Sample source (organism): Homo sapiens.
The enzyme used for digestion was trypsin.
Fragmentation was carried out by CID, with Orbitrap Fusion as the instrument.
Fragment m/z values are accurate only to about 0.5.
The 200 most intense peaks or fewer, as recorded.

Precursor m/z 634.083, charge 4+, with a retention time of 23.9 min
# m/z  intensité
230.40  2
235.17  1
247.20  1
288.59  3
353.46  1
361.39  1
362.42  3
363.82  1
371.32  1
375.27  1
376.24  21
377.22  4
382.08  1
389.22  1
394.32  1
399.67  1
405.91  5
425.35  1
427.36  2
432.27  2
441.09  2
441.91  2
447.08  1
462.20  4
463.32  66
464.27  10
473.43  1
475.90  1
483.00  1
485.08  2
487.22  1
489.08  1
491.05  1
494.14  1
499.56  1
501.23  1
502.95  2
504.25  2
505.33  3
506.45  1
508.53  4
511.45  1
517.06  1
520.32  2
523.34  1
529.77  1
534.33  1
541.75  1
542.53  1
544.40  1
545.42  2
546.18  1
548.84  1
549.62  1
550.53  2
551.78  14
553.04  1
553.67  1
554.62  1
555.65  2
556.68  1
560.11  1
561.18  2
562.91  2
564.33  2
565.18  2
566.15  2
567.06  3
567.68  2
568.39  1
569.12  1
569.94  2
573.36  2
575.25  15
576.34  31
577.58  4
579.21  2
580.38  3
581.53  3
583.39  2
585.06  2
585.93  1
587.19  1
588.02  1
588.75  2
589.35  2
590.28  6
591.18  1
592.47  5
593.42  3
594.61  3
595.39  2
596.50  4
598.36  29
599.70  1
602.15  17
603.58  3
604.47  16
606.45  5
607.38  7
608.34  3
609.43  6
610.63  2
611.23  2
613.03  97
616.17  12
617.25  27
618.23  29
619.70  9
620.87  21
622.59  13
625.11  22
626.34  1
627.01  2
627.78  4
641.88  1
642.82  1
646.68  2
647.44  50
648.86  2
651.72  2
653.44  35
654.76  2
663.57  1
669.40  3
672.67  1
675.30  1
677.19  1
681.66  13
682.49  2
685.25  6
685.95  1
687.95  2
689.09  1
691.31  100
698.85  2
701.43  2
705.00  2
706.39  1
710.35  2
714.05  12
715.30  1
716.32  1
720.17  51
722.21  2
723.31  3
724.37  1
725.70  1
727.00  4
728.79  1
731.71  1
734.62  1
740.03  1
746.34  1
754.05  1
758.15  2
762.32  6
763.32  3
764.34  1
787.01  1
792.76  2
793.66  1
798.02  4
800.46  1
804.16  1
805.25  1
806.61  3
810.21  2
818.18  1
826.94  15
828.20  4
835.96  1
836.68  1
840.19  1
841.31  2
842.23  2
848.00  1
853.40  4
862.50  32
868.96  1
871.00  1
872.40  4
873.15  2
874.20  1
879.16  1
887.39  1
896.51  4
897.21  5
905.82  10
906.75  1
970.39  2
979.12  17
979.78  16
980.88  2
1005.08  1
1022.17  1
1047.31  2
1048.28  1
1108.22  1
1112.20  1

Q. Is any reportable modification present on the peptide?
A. Yes, it bears a TMT 6/10/11-plex tag on the N-terminus, oxidation on M16 and a TMT 6/10/11-plex tag on K19.

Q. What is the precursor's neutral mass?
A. Neutral mass: 2532.303 Da; formula: (m/z − 1.00728) × 4.

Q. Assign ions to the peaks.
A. y1 = 376.24, y2 = 463.32, y3 = 576.34, y4 = 723.31, b3 = 598.36, b10²⁺ = 669.40, b12²⁺ = 762.32, b13³⁺ = 551.78, b14²⁺ = 862.50, b15²⁺ = 905.82, b15³⁺ = 604.47, b16²⁺ = 979.78, b16³⁺ = 653.44, b17³⁺ = 691.31, b18³⁺ = 720.17, b3-H2O = 580.38, y10-H2O²⁺ or b16-H2O³⁺ = 647.44, b13²⁺ or y14-H2O²⁺ = 826.94, y1 isotope = 377.22, y2 isotope = 464.27, y4 isotope = 724.37

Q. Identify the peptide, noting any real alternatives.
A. (tmt)-RLVHQNSASDDAEASM(ox)ISK(tmt) 0.99

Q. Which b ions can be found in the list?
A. b3, b10, b12, b13, b14, b15, b16, b17 and b18.

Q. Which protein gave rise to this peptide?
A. Cullin-1 (CUL1, Q13616), residues 473 to 491.